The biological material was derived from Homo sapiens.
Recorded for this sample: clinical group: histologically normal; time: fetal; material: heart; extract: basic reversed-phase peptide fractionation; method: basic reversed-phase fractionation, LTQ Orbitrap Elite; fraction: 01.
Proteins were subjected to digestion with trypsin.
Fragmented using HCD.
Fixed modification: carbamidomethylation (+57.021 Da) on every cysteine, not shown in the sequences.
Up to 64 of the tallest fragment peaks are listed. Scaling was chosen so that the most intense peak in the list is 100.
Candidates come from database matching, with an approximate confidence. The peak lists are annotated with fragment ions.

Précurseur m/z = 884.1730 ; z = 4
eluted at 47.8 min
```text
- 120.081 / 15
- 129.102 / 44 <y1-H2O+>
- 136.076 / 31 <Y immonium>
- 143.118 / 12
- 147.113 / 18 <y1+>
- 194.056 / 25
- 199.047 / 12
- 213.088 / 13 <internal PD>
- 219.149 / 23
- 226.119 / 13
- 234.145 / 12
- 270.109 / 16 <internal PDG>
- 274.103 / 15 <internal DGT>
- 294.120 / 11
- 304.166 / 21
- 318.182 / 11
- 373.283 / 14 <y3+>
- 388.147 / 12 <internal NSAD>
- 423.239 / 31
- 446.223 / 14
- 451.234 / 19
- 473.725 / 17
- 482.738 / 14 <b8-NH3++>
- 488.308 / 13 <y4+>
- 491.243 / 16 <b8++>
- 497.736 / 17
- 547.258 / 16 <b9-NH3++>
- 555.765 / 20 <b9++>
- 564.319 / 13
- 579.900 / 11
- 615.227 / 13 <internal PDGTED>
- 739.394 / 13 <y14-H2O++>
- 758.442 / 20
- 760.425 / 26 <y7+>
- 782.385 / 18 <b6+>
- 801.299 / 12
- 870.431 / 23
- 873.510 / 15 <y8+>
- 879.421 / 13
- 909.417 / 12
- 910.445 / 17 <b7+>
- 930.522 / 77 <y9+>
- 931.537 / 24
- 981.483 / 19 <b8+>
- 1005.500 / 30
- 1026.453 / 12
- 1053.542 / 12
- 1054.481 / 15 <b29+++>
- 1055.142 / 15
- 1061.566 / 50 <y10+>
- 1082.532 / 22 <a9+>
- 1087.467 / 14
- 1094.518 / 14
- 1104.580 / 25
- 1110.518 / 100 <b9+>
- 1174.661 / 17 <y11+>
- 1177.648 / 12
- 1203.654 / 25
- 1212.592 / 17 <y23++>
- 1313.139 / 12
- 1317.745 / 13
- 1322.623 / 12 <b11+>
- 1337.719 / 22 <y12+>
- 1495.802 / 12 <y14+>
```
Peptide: [Gln->pyro-Glu]-QKQREEQAEPDGTEDADKSAYLMGLNSADLLK (highly likely)
Theoretical neutral mass: 3532.6628 Da
Error: +0.0 ppm
Cleavages seen: 15 of 31
Protein match: Myosin-6 (MYH6, P13533)
Species: Homo sapiens